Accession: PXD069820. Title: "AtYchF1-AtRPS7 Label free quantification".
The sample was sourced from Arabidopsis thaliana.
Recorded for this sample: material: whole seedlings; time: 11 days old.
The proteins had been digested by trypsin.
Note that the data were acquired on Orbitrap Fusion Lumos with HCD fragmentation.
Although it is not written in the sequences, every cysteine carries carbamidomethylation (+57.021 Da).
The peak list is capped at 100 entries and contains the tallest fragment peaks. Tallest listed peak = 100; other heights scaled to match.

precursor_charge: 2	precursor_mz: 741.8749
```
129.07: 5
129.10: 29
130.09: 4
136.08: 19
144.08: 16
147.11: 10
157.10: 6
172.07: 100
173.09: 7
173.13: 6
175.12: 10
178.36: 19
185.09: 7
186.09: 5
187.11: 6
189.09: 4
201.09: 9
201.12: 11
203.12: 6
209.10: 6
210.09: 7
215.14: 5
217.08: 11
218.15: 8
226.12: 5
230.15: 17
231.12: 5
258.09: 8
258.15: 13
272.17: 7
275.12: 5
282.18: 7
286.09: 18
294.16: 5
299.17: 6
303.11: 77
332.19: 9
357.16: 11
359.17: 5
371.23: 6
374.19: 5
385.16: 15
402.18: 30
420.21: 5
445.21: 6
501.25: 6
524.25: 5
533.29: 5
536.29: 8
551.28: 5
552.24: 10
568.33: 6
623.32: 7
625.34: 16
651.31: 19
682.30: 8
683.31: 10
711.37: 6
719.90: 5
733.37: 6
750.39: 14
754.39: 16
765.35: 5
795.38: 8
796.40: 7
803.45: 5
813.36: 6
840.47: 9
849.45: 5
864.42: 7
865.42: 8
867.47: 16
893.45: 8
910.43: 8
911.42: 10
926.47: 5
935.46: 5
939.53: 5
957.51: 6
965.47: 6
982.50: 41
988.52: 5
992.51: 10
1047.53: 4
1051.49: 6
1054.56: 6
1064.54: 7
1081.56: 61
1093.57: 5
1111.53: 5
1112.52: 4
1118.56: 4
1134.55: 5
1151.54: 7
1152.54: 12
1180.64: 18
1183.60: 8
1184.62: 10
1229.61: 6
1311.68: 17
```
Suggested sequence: [Carbamyl]-QMVVDIEGHVNKA [high, 90%]
Calculated monoisotopic mass: 1481.7297 Da | Explained intensity: 47% | Cleavages seen: 10 of 12 | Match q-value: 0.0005 | Precursor neutral mass: 1481.735 Da
Peak assignments:
a1: 144.08
b1: 172.07
y2-NH3: 201.12
int(MV-CO): 203.12
y2: 218.15
int(MV): 231.12
a2: 275.12
b2-NH3: 286.09
int(GHV): 294.16
b2: 303.11
y3: 332.19
a3: 374.19
b3-NH3: 385.16
b3: 402.18
b4: 501.25
y5: 568.33
y6: 625.34
y7: 754.39
y8-H2O: 849.45
y8: 867.47
y9-NH3: 965.47
y9: 982.50
y10-NH3: 1064.54
y10: 1081.56
y11: 1180.64
y12: 1311.68